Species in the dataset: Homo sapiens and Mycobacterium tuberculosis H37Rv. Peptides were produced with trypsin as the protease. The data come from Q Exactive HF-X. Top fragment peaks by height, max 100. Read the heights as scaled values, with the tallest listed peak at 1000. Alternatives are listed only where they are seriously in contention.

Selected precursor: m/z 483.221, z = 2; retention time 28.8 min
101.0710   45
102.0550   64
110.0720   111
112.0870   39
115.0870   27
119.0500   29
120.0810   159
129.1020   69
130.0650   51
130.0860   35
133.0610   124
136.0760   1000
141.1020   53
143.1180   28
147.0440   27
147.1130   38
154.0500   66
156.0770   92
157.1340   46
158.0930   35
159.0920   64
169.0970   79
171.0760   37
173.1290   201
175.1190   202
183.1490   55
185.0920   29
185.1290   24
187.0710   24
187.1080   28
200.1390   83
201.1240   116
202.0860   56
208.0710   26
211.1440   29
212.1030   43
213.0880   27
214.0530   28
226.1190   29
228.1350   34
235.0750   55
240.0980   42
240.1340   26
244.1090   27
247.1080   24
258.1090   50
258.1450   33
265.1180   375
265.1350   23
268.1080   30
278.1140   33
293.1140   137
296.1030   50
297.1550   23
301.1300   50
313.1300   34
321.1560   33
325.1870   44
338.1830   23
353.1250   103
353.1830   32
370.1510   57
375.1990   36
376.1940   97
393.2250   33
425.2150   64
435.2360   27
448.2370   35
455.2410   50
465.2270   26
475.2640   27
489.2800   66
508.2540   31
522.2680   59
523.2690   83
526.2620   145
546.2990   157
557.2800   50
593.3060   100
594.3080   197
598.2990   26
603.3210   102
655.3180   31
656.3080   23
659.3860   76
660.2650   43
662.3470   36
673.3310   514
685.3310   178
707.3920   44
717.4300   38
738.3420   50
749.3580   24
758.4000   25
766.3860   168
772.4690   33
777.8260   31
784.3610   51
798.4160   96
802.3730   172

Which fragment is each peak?
y1 +R 175.1190, y2 +Y 338.1830, y3 +S 425.2150, y4 +T 526.2620, y5 +F 673.3310, y6 +E 802.3730, b2 +YE 293.1140, y1-NH3 158.0930, y2-NH3 321.1560, y4-H2O 508.2540, y5-H2O 655.3180, y5-NH3 656.3080, y6-H2O 784.3610, a2 265.1180, imm E 102.0550, imm R-NH3 112.0870, imm F 120.0810, imm Y 136.0760

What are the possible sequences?
YEFTSYR, probability 0.99
Further peaks fit a co-eluting peptide: EGAIAFAER [z=2] - b2 187.0710, b3 258.1090, y3 375.1990, y4 522.2680, y5 593.3060